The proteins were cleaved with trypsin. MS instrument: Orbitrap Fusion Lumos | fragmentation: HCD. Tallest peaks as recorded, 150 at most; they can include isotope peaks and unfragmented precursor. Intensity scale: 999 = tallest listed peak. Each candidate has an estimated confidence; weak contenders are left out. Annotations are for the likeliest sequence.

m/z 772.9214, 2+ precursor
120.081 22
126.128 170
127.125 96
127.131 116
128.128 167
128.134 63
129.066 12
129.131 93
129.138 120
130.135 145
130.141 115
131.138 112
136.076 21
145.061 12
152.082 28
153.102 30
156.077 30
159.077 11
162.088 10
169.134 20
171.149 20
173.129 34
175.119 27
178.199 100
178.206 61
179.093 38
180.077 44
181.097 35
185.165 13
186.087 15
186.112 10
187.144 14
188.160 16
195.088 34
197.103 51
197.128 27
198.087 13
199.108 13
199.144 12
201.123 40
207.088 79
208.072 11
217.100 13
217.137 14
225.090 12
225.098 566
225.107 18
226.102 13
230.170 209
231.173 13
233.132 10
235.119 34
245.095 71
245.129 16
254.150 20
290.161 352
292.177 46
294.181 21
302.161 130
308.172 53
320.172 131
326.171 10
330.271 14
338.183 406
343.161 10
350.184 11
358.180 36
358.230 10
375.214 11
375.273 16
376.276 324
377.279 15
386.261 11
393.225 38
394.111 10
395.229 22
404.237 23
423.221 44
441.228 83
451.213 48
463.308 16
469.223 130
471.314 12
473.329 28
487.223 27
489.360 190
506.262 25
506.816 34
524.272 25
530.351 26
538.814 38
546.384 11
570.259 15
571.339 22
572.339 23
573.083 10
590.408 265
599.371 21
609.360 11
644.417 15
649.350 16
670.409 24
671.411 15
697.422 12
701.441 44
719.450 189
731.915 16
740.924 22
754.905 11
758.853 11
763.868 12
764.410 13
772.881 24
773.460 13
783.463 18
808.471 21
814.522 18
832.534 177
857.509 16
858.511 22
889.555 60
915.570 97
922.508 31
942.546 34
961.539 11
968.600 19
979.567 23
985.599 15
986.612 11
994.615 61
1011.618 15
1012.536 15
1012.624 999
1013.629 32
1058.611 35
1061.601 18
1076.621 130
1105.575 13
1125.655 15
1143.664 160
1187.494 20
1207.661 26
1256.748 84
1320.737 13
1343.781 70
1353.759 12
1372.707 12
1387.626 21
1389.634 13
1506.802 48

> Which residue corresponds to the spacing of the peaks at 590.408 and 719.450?
They sit 129.042 apart, and that matches glutamate (E) (residue mass 129.043).

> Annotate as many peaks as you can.
376.276,y(1) +K[+229.1629]
489.360,y(2) +L
590.408,y(3) +T
719.450,y(4) +E
832.534,y(5) +L
979.567,y(6) +M[+15.9949]
1076.621,y(7) +P
538.814,y(7) 2+
1207.661,y(8) +M
1320.737,y(9) +L
225.098,b(2) +HS
338.183,b(3) +L
469.223,b(4) +M
701.441,y(4)-H2O
814.522,y(5)-H2O
915.570,y(6)-CH4SO
1012.624,y(7)-CH4SO
1058.611,y(7)-H2O
506.816,y(7)-CH4SO 2+
1143.664,y(8)-CH4SO
1256.748,y(9)-CH4SO
1343.781,y(10)-CH4SO
207.088,b(2)-H2O
320.172,b(3)-H2O
451.213,b(4)-H2O
1105.575,b(10)-CH4SO
197.103,a(2)
441.228,a(4)
740.924,prec-CH4SO 2+
764.410,prec-NH3 2+
173.129,internal SL-CO
201.123,internal SL
217.100,internal PM[+15.9949]-CO
245.095,internal PM[+15.9949]
358.180,internal PM[+15.9949]L
487.223,internal PM[+15.9949]LE
230.170,whole tag
126.128,tag reporter
127.125,tag reporter
127.131,tag reporter
128.128,tag reporter
128.134,tag reporter
129.131,tag reporter
129.138,tag reporter
130.135,tag reporter
130.141,tag reporter
131.138,tag reporter
226.102,b(2) M+1
231.173,whole tag M+1
377.279,y(1) M+1
1013.629,y(7)-CH4SO M+1

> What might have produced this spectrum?
HSLMPM[+15.9949]LETLK[+229.1629]
Match probability: 99%
Close rivals: none found

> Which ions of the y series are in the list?
y1, y2, y3, y4, y5, y6, y7, y8 and y9.